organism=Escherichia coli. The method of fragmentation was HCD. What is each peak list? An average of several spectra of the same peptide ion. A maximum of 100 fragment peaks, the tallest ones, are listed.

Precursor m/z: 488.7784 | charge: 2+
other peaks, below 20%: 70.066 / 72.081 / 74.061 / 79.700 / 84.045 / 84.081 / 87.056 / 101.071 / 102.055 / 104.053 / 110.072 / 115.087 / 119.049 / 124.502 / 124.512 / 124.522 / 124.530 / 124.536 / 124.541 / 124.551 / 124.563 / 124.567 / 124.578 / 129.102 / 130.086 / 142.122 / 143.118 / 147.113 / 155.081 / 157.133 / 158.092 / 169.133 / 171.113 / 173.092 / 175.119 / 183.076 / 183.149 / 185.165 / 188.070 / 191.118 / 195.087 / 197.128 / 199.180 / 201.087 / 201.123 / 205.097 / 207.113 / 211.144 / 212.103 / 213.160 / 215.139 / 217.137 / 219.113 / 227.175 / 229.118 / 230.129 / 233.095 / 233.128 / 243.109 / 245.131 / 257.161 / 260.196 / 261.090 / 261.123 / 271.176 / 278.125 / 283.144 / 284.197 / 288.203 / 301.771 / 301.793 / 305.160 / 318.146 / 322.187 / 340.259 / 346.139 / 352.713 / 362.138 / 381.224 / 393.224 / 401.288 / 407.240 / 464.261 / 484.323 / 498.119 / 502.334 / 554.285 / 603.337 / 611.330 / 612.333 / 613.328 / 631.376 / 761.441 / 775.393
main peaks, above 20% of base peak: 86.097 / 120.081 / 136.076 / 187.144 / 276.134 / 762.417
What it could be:
  TIMETLIR | 99%
Calculated monoisotopic mass: 975.5423 Da
Explained intensity: 36%
Backbone bonds with an ion: 6 of 7
Protein match: Transcriptional regulatory protein PhoP (phoP, P23836)
Position in protein: 156-163
Interpreted peaks: a2 = 187.144, imm. L/I = 86.097, y6 = 762.417, y1 = 175.119, b2 = 215.139, y5 = 631.376, y4 = 502.334, imm. M = 104.053, imm. E-H2O = 84.045, imm. E = 102.055, y4-H2O = 484.323, a1 = 74.061, y1-NH3 = 158.092, y2-NH3 = 271.176, internal-MET = 362.138, y3 = 401.288, b2-H2O = 197.128, y2 = 288.203